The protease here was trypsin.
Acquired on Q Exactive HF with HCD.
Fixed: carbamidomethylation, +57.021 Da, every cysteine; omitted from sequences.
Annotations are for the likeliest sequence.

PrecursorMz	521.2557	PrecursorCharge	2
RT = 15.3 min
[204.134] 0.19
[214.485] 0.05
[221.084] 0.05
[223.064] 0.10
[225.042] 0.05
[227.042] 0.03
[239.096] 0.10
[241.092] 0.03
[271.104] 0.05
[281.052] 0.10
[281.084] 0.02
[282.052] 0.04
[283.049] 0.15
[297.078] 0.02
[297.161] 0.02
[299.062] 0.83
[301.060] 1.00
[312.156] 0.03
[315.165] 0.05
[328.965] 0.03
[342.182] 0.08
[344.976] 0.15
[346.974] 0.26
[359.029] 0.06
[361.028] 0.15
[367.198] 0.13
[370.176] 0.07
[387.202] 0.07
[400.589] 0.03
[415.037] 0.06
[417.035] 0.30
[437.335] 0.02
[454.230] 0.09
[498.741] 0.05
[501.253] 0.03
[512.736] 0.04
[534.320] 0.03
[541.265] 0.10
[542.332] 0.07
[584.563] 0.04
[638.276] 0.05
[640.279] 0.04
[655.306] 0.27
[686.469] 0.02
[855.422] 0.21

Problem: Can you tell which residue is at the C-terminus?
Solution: K, lysine.

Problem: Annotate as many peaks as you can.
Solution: 655.31: y6, 855.42: y7, 204.13: y2, 367.20: y3, 541.27: y5, 454.23: y4, 387.20: b2, 370.18: b2-17, 638.28: y6-17, 512.74: p-17^2, 501.25: b3

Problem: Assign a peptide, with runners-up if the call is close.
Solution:
* WK[Lactyl]NSSYGK (prob. 0.90)

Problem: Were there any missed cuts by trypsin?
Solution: None were missed.

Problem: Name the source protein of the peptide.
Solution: Activity-dependent neuroprotector homeobox protein (ADNP, Q9H2P0), residues 1028 to 1035.

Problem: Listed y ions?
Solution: y2, y3, y4, y5, y6 and y7.

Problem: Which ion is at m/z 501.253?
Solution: m/z 501.253: b3, the first 3 residues (WKN), charge 1+.